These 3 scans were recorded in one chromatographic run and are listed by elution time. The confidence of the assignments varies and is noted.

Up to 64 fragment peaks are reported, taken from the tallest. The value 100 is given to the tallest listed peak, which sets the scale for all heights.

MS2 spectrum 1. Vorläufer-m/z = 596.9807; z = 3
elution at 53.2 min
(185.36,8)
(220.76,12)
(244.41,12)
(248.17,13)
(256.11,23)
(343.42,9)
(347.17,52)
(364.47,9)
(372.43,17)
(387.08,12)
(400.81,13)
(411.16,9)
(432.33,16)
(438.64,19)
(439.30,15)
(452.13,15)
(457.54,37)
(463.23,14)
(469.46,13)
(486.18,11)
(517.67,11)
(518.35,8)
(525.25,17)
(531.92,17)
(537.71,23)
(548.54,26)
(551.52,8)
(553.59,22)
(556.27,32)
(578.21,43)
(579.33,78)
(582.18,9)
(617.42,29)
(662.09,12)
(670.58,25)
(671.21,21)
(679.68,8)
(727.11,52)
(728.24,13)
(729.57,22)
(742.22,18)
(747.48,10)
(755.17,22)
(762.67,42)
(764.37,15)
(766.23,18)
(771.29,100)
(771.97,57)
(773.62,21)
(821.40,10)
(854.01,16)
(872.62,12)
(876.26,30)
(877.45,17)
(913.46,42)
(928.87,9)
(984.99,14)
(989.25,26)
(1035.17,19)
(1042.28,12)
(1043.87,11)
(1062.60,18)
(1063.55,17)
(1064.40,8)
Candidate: not identified

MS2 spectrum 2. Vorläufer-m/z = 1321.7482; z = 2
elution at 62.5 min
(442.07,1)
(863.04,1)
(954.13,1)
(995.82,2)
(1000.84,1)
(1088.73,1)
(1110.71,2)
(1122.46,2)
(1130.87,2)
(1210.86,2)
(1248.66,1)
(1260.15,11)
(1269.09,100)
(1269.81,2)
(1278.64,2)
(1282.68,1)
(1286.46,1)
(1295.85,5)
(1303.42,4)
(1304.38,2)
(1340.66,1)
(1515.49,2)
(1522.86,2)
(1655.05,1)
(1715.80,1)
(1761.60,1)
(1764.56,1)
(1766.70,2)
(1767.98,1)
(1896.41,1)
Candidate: unassigned

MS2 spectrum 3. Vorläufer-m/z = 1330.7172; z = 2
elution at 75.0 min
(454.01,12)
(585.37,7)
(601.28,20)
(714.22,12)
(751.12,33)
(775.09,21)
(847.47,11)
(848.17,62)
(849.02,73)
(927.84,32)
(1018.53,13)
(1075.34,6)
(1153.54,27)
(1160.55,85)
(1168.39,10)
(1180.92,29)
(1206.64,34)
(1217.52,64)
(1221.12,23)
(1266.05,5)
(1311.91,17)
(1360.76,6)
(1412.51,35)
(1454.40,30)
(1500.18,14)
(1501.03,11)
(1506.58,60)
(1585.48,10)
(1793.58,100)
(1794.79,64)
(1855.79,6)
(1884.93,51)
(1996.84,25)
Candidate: unassigned

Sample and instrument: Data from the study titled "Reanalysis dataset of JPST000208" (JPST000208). The sample is from Homo sapiens. Recorded for this sample: material: cultured cells; health: colorectal cancer; mixed cell lines: SW480 (non-metastatic) and SW620 (metastatic). The protein sample was treated with trypsin for digestion. For these measurements the instrument was LTQ Orbitrap Velos. Expect fragment mass errors of up to 0.5 m/z.